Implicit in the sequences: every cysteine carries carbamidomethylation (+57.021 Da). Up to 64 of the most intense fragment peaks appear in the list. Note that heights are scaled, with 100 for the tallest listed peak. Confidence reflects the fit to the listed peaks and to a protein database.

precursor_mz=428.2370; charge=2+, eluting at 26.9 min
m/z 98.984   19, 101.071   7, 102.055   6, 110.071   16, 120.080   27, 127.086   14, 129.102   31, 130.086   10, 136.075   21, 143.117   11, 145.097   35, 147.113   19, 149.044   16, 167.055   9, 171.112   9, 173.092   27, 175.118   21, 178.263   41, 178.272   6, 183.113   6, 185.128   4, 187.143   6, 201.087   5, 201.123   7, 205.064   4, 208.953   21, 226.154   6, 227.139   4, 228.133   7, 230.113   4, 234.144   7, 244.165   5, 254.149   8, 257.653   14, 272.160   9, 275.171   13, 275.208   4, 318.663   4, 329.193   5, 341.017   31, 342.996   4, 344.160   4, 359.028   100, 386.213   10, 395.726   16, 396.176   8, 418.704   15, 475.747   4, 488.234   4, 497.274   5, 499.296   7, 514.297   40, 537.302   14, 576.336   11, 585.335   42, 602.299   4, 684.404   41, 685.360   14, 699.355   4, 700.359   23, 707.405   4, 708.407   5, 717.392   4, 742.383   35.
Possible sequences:
1) IGGELGGPR (0.85)
2) LGGELGGPR (0.05)
These differ only by I and L, which have the same mass.
Formula: C36H62N12O12 | Calculated monoisotopic mass: 854.4610 Da | Error: -1.8 ppm | Matched intensity: 13% | Bond coverage: 7 of 8 | Termini: one end was not made by the enzyme
Assigned peaks (first sequence): 742.383 = y8 | 175.118 = y1 | 685.360 = y7 | 143.117 = a2 | 386.213 = y4 | 171.112 = b2 | 228.133 = b3 | 499.296 = y5 | 102.055 = imm E | 329.193 = y3

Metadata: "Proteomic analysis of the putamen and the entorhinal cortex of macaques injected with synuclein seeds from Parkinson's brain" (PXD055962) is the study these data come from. Conditions of this sample: organism: Papio (baboon). For digestion, trypsin was used. These are HCD spectra acquired on Orbitrap Fusion Lumos.